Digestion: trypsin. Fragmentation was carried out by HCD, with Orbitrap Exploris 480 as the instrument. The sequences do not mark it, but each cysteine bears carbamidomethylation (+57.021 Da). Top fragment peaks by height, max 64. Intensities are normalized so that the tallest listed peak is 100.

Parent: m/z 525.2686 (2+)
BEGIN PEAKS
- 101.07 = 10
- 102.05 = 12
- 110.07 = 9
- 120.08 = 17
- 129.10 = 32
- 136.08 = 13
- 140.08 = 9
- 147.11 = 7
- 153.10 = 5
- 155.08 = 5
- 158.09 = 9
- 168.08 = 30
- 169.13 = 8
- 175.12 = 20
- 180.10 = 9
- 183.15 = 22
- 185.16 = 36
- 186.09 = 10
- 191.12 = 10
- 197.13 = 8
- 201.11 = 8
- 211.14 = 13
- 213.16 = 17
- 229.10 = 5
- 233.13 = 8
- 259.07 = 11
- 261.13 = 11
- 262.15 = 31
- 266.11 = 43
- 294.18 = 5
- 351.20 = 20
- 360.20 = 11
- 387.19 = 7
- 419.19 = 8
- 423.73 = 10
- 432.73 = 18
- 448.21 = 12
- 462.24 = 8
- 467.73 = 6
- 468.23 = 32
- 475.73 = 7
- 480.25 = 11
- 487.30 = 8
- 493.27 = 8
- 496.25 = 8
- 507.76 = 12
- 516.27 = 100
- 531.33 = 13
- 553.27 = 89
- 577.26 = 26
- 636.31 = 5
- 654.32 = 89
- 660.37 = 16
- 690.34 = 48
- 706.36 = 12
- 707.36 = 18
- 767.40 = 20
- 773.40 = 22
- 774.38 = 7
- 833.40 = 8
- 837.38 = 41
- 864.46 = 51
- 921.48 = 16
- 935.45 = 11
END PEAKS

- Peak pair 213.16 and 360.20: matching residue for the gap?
  Delta = 147.04; match: methionine (M) with oxidation (residue mass 147.04).

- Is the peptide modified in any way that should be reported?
  Yes (oxidation on M3).

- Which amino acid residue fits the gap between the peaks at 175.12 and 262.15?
  A difference of 87.03 is observed; it matches serine (S), residue mass 87.03.

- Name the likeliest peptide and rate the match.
  1. VLM(ox)LEADSR (secure)

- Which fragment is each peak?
  - y1 +R, 175.12
- y2 +S, 262.15
- y4 +AD, 448.21
- y5 +E, 577.26
- y6 +L, 690.34
- y7 +M(ox), 837.38
- y7^2, 419.19
- y8^2 +L, 475.73
- b2 +VL, 213.16
- b3 +M(ox), 360.20
- y1-NH3, 158.09
- y7-CH4SO^2, 387.19
- a2, 185.16
- parent-CH4SO^2, 493.27
- parent-H2O^2, 516.27
- imm E, 102.05